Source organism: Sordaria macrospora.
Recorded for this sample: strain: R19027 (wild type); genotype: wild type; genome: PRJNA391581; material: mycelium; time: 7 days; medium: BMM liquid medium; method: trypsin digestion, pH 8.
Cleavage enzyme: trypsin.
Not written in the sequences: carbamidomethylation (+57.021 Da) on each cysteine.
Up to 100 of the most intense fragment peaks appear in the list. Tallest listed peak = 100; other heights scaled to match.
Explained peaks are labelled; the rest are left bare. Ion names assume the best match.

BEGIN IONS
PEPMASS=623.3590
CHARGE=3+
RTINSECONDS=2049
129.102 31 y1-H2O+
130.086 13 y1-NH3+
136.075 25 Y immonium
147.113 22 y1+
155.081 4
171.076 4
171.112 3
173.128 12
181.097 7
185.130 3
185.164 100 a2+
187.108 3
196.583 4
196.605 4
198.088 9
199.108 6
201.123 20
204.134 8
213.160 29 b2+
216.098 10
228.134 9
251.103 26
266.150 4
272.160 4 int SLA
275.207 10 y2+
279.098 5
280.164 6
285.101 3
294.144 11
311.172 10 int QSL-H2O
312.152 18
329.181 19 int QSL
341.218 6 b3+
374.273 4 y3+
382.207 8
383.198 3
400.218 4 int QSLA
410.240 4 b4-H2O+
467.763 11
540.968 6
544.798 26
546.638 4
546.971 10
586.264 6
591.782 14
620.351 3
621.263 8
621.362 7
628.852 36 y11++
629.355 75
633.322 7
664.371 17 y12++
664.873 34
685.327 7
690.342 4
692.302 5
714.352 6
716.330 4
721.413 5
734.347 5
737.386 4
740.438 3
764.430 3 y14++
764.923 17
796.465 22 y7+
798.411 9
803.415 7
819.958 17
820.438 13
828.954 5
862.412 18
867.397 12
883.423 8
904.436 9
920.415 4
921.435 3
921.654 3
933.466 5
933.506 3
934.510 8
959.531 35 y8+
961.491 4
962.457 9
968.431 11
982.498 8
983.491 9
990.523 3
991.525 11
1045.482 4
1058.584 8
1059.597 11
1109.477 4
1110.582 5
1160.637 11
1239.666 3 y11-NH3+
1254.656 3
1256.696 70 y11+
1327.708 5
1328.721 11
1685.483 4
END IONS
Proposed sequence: LVQSLAPTVYGHEVVKK
Estimated confidence: almost certain, 99%
Other candidates: none found
Monoisotopic mass: 1867.0567 Da; Mass error: -0.8 ppm; Share of listed intensity explained: 40%; Bond coverage: 9 of 16; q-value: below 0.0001; Organism: Sordaria macrospora; Precursor neutral mass: 1867.055 Da; Stretches of unproven order: L1-V2, S4-L5, P7-V9, G11-V14